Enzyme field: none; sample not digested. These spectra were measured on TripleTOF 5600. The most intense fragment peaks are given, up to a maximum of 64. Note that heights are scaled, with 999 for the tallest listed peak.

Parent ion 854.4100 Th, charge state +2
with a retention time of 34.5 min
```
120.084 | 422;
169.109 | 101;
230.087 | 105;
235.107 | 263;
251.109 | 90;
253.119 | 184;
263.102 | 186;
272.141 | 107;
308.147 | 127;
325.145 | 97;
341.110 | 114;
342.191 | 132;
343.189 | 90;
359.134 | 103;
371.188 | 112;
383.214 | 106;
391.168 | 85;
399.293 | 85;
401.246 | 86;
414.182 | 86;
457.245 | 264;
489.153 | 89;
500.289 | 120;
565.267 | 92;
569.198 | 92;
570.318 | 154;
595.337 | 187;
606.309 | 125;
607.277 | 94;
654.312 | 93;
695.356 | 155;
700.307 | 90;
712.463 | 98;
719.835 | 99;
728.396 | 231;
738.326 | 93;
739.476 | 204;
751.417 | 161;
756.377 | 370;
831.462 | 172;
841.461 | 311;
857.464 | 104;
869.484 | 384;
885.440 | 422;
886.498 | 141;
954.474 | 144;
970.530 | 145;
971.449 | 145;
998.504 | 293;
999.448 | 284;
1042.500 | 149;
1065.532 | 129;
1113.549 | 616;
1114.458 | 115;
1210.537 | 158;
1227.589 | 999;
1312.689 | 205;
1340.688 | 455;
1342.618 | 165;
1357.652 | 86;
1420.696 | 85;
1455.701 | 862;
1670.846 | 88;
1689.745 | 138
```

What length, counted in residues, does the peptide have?
Length: 14 residues.

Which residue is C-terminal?
That is serine (S).

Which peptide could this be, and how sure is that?
1. LDGQRWIEDNLDFS (0.99)

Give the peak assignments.
y2	253.119
b4	414.182
b5	570.318
b6	756.377
b7	869.484
b8	998.504
b9	1113.549
b10	1227.589
b11	1340.688
b12	1455.701
y2-H2O	235.107
b10-NH3	1210.537
b12-NH3++	719.835
a6	728.396
a8	970.530
a11	1312.689
internal DF	263.102
internal GQR	342.191
internal RW	343.189
imm(F)	120.084

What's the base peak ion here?
m/z 1227.589 is due to b10, that is, the first 10 residues (LDGQRWIEDN), charge 1+.

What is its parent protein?
Mannosyl-oligosaccharide 1,2-alpha-mannosidase IB (MAN1A2, O60476), residues 244 to 257.

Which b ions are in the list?
b4, b5, b6, b7, b8, b9, b10, b11 and b12.

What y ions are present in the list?
y2.